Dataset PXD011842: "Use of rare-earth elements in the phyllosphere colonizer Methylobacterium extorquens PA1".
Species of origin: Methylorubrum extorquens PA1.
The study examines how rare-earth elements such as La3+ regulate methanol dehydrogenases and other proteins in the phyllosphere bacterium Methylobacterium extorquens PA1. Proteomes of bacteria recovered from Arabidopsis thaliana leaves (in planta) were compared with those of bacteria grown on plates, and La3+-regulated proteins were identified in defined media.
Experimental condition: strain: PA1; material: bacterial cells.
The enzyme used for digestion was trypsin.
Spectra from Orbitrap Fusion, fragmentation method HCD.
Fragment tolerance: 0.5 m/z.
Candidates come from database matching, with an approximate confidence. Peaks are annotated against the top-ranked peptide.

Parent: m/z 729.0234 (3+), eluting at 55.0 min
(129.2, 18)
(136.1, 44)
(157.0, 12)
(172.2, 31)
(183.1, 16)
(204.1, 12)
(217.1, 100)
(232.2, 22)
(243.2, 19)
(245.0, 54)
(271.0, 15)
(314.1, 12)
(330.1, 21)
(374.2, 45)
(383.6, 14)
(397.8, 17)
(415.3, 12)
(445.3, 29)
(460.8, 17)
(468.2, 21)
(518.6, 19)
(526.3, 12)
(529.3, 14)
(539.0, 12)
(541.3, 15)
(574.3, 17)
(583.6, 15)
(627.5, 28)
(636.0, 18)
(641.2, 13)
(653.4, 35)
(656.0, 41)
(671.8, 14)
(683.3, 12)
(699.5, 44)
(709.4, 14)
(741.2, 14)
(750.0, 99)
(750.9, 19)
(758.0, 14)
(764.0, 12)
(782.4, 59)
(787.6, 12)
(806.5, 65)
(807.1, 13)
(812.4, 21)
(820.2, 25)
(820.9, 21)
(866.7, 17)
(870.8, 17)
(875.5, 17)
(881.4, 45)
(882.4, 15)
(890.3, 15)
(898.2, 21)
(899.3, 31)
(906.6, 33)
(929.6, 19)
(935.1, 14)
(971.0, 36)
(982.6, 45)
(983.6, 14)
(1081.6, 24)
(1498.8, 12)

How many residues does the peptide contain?
Its length is 21 residues.

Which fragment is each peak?
m/z 232.2: y2+ +GR
m/z 468.2: y4+ +HV
m/z 653.4: y6+ +GQ
m/z 782.4: y7+ +E
m/z 881.4: y8+ +V
m/z 982.6: y9+ +T
m/z 1081.6: y10+ +V
m/z 541.3: y10++
m/z 627.5: y12++ +GD
m/z 656.0: y13++ +G
m/z 699.5: y14++ +S
m/z 1498.8: y15+ +T
m/z 750.0: y15++
m/z 806.5: y16++ +I
m/z 870.8: y17++ +E
m/z 906.6: y18++ +A
m/z 971.0: y19++ +E
m/z 245.0: b2+ +ML
m/z 374.2: b3+ +E
m/z 445.3: b4+ +A
m/z 574.3: b5+ +E
m/z 875.5: b8+ +ITS
m/z 758.0: b15-H2O++
m/z 217.1: a2+
m/z 882.4: y8+ 13C
m/z 983.6: y9+ 13C

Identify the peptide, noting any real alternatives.
1) MLEAEITSGGDVTVEGQHVGR | 99%

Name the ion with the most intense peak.
m/z 217.1 is due to a2+, that is, the first 2 residues (ML), charge 1+, minus CO.

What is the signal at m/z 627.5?
Identity of m/z 627.5: y12++ - the last 12 residues (GDVTVEGQHVGR), charge 2+.